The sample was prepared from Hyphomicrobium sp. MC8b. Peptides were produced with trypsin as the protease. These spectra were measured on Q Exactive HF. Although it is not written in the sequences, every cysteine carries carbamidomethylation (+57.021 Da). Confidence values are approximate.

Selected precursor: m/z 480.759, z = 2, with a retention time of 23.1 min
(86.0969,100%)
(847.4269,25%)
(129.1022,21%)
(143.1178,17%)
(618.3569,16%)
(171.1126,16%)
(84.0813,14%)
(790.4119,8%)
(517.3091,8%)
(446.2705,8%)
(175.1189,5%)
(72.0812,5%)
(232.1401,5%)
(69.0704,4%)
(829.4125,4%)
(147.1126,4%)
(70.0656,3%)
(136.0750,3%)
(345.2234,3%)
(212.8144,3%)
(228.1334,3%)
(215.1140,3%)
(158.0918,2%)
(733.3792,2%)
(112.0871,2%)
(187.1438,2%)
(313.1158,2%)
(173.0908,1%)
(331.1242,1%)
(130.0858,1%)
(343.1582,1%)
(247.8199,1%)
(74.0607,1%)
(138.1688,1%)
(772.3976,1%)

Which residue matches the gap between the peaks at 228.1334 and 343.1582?
The difference is 115.0248, which corresponds to aspartate (D), residue mass 115.0269.

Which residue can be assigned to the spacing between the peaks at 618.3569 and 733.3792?
Subtraction gives 115.0223, which matches the residue mass of aspartate (D) (115.0269).

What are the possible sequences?
1. IGGDTATIGR | 99%

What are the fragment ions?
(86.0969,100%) immonium L/I
(847.4269,25%) y9
(129.1022,21%) ?
(143.1178,17%) a2
(618.3569,16%) y6
(171.1126,16%) b2
(84.0813,14%) ?
(790.4119,8%) y8
(517.3091,8%) y5
(446.2705,8%) y4
(175.1189,5%) y1
(72.0812,5%) ?
(232.1401,5%) y2
(69.0704,4%) ?
(829.4125,4%) y9-18
(147.1126,4%) ?
(70.0656,3%) ?
(136.0750,3%) ?
(345.2234,3%) y3
(212.8144,3%) ?
(228.1334,3%) b3
(215.1140,3%) y2-17
(158.0918,2%) y1-17
(733.3792,2%) y7
(112.0871,2%) immonium R-17
(187.1438,2%) ?
(313.1158,2%) ?
(173.0908,1%) int. TA
(331.1242,1%) int. GGDT
(130.0858,1%) ?
(343.1582,1%) b4
(247.8199,1%) ?
(74.0607,1%) immonium T
(138.1688,1%) ?
(772.3976,1%) y8-18

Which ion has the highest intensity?
The identity of the m/z 86.0969 peak is immonium L/I: the immonium ion of leucine or isoleucine.

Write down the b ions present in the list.
b2, b3 and b4.

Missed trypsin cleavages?
Missed cleavages: none.